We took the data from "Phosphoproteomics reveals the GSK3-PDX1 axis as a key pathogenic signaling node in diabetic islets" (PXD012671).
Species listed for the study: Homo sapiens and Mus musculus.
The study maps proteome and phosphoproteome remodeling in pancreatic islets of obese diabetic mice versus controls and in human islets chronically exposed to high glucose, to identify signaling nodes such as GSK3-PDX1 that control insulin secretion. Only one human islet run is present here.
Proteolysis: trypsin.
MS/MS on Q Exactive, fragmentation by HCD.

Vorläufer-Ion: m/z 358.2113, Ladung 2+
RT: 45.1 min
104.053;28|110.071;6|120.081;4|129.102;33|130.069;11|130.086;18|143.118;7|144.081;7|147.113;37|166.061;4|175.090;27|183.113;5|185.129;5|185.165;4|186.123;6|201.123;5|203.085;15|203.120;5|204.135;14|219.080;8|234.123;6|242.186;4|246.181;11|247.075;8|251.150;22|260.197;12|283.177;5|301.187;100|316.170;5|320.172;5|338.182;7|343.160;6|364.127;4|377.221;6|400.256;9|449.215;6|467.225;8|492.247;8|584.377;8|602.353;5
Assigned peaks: 147.113 y1 | 204.135 y2 | 301.187 y3 | 400.256 y4 | 584.377 y6 | 203.085 b2 | 316.170 b3 | 129.102 y1-H2O | 130.086 y1-NH3 | 186.123 y2-H2O | 283.177 y3-H2O | 175.090 a2 | 185.129 int AL | 104.053 imm M
Likeliest peptide: MALVPGK
Probability correct: 0.99
Also possible: -
Modified residues: none | Calculated monoisotopic mass: 714.4098 Da | Precursor mass error: -2.5 ppm | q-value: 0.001 | From protein: Leucine--tRNA ligase, mitochondrial (LARS2, Q15031) | Protein positions: 333-339 | Protein's organism: Homo sapiens | Neutral mass: 714.408 Da
Probable second peptide in the scan: LHSELDMVK, charge 3, m/z 357.86; its peaks: 246.181 y2 | 251.150 b2 | 338.182 b3 | 377.221 y3 | 467.225 b4 | 492.247 y4